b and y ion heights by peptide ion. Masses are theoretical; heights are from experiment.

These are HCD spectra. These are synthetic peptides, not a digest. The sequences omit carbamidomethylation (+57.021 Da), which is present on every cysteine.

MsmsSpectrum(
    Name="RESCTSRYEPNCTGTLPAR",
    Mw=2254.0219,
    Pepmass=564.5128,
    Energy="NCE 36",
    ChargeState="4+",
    mass_to_charge=[172.108,175.119,246.156,267.110,343.209,439.201,456.293,520.733,533.214,557.341,585.254,614.362,633.780,690.802,715.410,770.817],
    abundance=[7,22,2,2,57,16,18,15,3,18,100,64,14,66,18,4],
    ion=["y3^2+","y1","y2","b4^2+","y3","b7^2+","y4","b8^2+","b4","y5","b9^2+","y6","b10^2+","b11^2+","y7","b12^2+"]
)

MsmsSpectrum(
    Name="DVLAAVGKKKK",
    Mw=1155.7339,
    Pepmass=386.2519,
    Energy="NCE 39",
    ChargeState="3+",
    mass_to_charge=[147.113,215.103,275.208,294.713,344.247,379.766,403.303,415.285,471.827,531.398,588.419,687.488,758.525,829.562],
    abundance=[100,38,38,10,29,40,35,38,12,10,98,45,47,27],
    ion=["y1","b2","y2","y5^2+","y6^2+","y7^2+","y3","y8^2+","y9^2+","y4","y5","y6","y7","y8"]
)

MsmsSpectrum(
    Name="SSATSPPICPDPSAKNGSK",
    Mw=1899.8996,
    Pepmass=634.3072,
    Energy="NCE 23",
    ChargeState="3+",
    mass_to_charge=[175.071,246.108,291.166,347.156,394.717,405.209,434.188,500.757,531.241,580.772,628.294,637.314,685.840,734.367,741.378,777.883,788.426,828.406,834.388,863.925,907.441,1000.506,1113.488,1160.536],
    abundance=[4,2,1,7,7,1,6,2,1,2,29,1,7,100,1,34,4,19,1,13,1,2,1,1],
    ion=["b2","b3","y3","b4","y8^2+","y4","b5","y10^2+","b6","y11^2+","b7","y12^2+","y13^2+","y14^2+","b8","y15^2+","y8","y16^2+","b17^2+","y17^2+","y18^2+","y10","b11","y11"]
)

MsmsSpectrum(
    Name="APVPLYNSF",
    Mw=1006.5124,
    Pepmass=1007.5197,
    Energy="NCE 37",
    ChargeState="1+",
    mass_to_charge=[166.086,169.097,253.118,268.166,365.218,367.161,478.302,641.366,643.309,740.361,839.430],
    abundance=[8,100,31,32,34,10,8,2,1,19,1],
    ion=["y1","b2","y2","b3","b4","y3","b5","b6","y5","y6","y7"]
)